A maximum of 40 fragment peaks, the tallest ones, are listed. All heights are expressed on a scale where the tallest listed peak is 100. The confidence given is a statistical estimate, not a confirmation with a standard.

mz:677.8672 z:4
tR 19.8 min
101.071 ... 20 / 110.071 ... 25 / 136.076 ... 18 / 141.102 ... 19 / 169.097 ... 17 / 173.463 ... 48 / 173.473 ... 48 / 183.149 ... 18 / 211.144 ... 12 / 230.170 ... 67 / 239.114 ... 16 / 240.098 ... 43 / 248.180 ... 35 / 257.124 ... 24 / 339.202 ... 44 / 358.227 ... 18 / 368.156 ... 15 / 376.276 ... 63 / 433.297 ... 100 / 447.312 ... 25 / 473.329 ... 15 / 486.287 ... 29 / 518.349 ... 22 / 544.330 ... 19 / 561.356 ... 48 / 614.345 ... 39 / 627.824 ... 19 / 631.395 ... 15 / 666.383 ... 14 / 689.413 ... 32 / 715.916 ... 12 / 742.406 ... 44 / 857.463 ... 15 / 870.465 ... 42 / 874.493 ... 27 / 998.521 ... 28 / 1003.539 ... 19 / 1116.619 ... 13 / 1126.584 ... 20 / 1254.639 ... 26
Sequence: (tmt)-QQQQQQQQPLQLEGQQQGK(tmt) (99%)
Elemental formula: C108[13C]8H192N34[15N]2O38 | Monoisotopic mass: 2707.4407 Da | Precursor error: -0.4 ppm | Precursor neutral mass: 2707.440 Da | Stretches of unproven order: P9-Q11, G14-Q15
What each peak is: 376.276 is y1, 433.297 is y2, 561.356 is y3, 689.413 is y4, 874.493 is y6, 1003.539 is y7, 1116.619 is y8, 358.227 is b1, 486.287 is b2, 614.345 is b3, 742.406 is b4, 870.465 is b5, 998.521 is b6, 1126.584 is b7, 1254.639 is b8, 544.330 is y3-NH3, 857.463 is y6-NH3, 183.149 is internal PL-CO, 211.144 is internal PL, 257.124 is internal QQ, 339.202 is internal QPL, 101.071 is imm(Q), 230.170 is tag ion

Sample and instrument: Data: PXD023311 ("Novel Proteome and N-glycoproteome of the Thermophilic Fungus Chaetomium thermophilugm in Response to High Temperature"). The sample under study is from Thermochaetoides thermophila. Experimental condition: strain: CGMCC 3.17990; material: mycelium; medium: CCM medium; time: 3 days growth; temperature: 30, 50 and 55 °C mixed in one TMT set; fraction: 2. Digestion protease: trypsin. The instrument was Q Exactive Plus, and the fragmentation method was HCD.